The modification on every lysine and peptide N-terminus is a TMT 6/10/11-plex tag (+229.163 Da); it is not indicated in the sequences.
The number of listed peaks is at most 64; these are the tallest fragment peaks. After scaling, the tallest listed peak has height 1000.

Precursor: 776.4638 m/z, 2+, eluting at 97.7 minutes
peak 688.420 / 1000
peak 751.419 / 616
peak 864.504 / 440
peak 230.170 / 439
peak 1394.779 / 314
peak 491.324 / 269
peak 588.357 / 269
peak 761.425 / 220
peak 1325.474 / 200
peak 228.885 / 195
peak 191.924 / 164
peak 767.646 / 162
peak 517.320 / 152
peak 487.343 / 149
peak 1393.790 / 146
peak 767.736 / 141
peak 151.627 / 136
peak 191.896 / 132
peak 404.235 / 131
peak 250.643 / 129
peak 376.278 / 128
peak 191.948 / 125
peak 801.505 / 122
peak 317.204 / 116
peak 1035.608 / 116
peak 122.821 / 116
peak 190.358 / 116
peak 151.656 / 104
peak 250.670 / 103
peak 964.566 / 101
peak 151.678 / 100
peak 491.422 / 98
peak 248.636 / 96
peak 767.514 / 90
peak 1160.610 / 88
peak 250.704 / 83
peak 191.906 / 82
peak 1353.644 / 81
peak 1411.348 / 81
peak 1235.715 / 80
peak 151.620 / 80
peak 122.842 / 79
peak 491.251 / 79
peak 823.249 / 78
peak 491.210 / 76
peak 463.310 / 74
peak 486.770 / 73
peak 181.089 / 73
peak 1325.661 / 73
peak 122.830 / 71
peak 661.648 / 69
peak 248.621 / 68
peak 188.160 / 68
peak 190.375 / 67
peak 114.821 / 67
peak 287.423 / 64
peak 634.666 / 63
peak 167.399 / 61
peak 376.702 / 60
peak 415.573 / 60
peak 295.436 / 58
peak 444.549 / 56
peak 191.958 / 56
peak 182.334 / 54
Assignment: SSLAYLPGASK
Certainty: high
PTMs: only the fixed ones; Formula: C65[13C]8H120N14[15N]2O20; Monoisotopic mass: 1550.9074 Da; Share of listed intensity explained: 42%; Backbone bonds with an ion: 8 of 10; Neutral mass: 1550.913 Da; Order not fixed by the main ion series: P7-A9
Fragment assignments: 230.170 intact tag, 317.204 b1, 376.278 y1, 404.235 b2, 463.310 y2, 517.320 b3, 588.357 b4, 688.420 y5, 751.419 b5, 801.505 y6, 864.504 b6, 964.566 y7, 1035.608 y8, 1235.715 y10

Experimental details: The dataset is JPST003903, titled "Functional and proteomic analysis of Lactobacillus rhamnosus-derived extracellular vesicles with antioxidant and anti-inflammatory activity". Species sampled: Lacticaseibacillus rhamnosus. The sample: strain: BS-Pro-8 (KCTC 15876BP); material: bacterial vesicles (extracellular vesicles and cell-derived vesicles, pooled); method: TMT 6-plex, nano-LC C18, Orbitrap Exploris 480; tmt channels: extracellular vesicles and cell-derived vesicles. Peptides were generated by digestion with trypsin. Fragmentation = HCD.